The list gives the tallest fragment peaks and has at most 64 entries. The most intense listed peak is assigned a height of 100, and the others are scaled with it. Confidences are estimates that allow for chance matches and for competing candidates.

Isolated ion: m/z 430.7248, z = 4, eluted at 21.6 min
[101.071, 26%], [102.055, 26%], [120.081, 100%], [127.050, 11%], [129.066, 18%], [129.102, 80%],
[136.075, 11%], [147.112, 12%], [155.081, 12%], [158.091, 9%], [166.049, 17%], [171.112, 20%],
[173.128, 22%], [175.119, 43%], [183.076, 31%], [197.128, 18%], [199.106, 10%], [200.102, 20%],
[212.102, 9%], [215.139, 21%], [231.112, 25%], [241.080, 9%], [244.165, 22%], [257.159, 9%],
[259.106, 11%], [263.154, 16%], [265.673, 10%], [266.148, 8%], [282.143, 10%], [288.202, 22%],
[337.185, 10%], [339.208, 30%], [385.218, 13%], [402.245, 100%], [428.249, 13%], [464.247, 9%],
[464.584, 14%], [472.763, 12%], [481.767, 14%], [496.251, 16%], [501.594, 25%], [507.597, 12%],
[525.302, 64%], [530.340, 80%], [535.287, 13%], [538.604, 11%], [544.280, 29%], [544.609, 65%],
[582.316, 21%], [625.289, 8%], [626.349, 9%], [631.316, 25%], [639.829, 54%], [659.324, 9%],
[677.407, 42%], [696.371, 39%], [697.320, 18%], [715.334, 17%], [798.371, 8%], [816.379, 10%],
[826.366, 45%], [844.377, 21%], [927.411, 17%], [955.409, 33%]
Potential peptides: {"AQEIDRSNEFKNLR": "99%"}
Mods: none
Formula: C72H118N24O25
Precursor mass error: +0.1 ppm
Intensity explained: 46%
Cleavages seen: 9 of 13
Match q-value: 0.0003
From protein: Isovaleryl-CoA dehydrogenase, mitochondrial (IVD, P26440)
Location: 68-81
Order not shown by the fragments: A1-Q2, R6-E9
Peak identities:
- Imm-Q, 101.071
- Imm-E, 102.055
- Imm-F, 120.081
- y1-NH3, 158.091
- y1, 175.119
- b2-NH3, 183.076
- b2, 200.102
- y4-NH3++, 257.159
- y4++, 265.673
- y2, 288.202
- y5++, 339.208
- y3-NH3, 385.218
- y3, 402.245
- y11+++, 464.584
- y12+++, 507.597
- y4, 530.340
- y9++, 582.316
- y10-NH3++, 631.316
- y10++, 639.829
- y5, 677.407
- y11++, 696.371

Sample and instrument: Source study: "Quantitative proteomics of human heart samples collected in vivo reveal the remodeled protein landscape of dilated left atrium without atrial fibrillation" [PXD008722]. Derived from Homo sapiens. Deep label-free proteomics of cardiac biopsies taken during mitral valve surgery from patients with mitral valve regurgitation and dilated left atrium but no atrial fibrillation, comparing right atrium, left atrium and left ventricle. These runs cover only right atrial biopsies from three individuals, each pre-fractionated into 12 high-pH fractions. The sample: material: right atrium biopsy; clinical group: mitral valve regurgitation; fraction: 12. Digest: trypsin. Mass spectrometer Q Exactive, fragmentation HCD.